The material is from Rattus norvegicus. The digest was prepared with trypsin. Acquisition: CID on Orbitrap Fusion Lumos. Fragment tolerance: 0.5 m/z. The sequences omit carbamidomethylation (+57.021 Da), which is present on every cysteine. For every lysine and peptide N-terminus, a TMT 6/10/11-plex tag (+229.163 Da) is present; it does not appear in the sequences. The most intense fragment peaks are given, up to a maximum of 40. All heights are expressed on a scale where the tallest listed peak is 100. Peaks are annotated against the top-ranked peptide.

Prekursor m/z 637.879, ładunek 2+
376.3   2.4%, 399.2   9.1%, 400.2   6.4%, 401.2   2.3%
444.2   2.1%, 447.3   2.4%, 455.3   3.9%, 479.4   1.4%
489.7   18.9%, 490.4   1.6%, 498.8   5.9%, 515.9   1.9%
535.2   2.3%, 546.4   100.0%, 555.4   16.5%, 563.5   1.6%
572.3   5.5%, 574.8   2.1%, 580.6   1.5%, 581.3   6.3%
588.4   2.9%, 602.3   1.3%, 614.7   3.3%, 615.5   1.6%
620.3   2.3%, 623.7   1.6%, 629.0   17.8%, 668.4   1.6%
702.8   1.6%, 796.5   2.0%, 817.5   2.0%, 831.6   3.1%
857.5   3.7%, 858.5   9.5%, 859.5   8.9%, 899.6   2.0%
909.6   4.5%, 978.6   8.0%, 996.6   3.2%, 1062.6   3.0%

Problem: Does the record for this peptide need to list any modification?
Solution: None to report.

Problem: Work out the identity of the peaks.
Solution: 555.4 = b3, 668.4 = b4, 796.5 = b5, 909.6 = b6, 996.6 = b7, 978.6 = b7-H2O, 629.0 = p-H2O++

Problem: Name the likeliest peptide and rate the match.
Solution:
#1 LDPIQLSIF - secure

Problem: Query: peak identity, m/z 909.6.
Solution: At m/z 909.6: b6, corresponding to the first 6 residues (LDPIQL), charge 1+.

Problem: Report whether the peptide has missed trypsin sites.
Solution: None present.